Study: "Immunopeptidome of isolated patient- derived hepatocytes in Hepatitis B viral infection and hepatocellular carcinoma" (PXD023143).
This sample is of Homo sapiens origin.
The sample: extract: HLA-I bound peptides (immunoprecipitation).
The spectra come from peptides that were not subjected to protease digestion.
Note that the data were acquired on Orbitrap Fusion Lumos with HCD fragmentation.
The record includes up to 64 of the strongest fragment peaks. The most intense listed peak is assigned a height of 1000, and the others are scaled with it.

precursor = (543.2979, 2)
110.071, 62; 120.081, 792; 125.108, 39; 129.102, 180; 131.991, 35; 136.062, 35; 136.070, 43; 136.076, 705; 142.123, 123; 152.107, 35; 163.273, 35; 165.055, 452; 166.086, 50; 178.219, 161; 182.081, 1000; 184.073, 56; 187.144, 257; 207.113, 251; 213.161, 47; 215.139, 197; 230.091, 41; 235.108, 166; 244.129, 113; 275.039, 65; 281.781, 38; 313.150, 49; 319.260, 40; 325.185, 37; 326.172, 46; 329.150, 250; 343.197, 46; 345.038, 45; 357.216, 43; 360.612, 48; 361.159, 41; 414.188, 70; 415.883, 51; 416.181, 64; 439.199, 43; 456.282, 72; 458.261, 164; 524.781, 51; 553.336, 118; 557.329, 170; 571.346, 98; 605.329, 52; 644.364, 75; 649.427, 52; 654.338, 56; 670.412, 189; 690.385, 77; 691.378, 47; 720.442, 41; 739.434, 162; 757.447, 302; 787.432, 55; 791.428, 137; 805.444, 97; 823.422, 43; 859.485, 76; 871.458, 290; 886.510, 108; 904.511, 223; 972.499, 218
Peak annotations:
182.081	y1 +Y
329.150	y2 +F
416.181	y3 +S
871.458	y7
972.499	y8 +T
215.139	b2 +LT
458.261	b4 +DK
571.346	b5 +L
670.412	b6 +V
757.447	b7 +S
904.511	b8 +F
553.336	b5-H2O
739.434	b7-H2O
886.510	b8-H2O
187.144	a2
207.113	int(SF-CO)
213.161	int(LV)
235.108	int(SF)
244.129	int(DK)
357.216	int(DKL)
456.282	int(DKLV)
120.081	imm(F)
136.076	imm(Y)
Match: LTDKLVSFY (99%)
Molecular formula: C52H80N10O15 | Matched intensity: 66% | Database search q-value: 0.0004 | Source protein: Apoptosis-associated speck-like protein containing a CARD (PYCARD, Q9ULZ3) | Protein's organism: Homo sapiens | Order not shown by the fragments: D3-K4